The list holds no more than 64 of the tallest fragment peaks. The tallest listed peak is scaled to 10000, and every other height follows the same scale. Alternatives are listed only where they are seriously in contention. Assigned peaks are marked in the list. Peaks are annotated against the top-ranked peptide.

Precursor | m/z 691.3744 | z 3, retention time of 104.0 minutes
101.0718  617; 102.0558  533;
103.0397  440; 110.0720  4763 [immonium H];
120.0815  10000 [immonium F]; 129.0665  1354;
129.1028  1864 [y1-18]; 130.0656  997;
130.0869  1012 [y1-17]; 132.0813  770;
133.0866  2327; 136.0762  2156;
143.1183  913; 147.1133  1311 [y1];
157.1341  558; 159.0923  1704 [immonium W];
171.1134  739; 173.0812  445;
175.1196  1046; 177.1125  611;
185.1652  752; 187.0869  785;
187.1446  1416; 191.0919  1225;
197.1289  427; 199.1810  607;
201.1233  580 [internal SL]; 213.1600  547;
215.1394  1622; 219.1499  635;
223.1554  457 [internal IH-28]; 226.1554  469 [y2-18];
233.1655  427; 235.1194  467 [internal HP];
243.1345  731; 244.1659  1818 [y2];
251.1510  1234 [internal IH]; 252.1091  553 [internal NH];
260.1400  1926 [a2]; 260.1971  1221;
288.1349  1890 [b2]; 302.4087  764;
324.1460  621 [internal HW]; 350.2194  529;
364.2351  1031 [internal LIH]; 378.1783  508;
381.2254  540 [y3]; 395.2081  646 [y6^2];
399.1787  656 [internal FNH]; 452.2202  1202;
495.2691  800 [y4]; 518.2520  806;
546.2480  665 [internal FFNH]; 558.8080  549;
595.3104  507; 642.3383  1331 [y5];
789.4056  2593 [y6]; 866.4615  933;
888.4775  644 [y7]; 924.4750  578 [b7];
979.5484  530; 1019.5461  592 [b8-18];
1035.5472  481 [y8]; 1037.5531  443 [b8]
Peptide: TWLIHWSLFVFFNHPK (0.90)
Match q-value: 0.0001; Protein match: Eukaryotic translation initiation factor 3 subunit E (EIF3E, P60228); Position in protein: 212-227; Neutral mass: 2071.101 Da

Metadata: Material from Homo sapiens was analysed. Sample details: strain: U2OS; material: cells; treatment: MG132 (proteasome inhibitor); dose: 10 µM; time: 4 h; medium: DMEM with 10% fetal bovine serum; extract: diGly (K-ε-GG) antibody enrichment; fraction: pool P2. The peptides result from digestion with trypsin. Instrument: Q Exactive (fragmentation by HCD).